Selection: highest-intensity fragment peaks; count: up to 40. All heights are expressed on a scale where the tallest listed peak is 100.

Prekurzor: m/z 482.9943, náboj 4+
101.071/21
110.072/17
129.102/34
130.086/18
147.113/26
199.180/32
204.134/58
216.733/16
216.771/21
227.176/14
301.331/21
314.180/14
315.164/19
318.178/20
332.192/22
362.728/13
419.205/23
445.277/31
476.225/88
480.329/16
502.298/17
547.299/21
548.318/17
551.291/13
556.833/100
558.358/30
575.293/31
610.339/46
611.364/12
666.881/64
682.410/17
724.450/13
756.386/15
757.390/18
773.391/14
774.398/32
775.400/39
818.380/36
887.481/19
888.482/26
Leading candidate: DGNNNSILHMWHLHLK
Certainty: toss-up
Next best: nothing close
Measured neutral mass: 1927.948 Da
Peak assignments:
  110.072 Imm-H
  129.102 y(1)-H2O
  130.086 y(1)-NH3
  147.113 y(1)
  551.291 y(8)++
  756.386 y(12)-NH3++
Probable co-eluting peptide: RFDGVQDPRILMAINGK [z=4] - y(2) 204.134, y(3) 318.178, b(3) 419.205, b(4) 476.225, y(5) 502.298, b(5) 575.293, b(7) 818.380

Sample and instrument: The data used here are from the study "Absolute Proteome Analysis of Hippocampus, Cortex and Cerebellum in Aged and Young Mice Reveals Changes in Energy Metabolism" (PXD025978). Sample organism: Mus musculus. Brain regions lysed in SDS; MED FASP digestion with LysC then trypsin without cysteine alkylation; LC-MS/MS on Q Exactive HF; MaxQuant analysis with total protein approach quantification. Recorded for this sample: strain: C57BL/10J; extract: SDS lysate, MED FASP LysC and trypsin digest. Protease used: trypsin. The peptide ions were fragmented by HCD; the mass spectrometer was Q Exactive HF.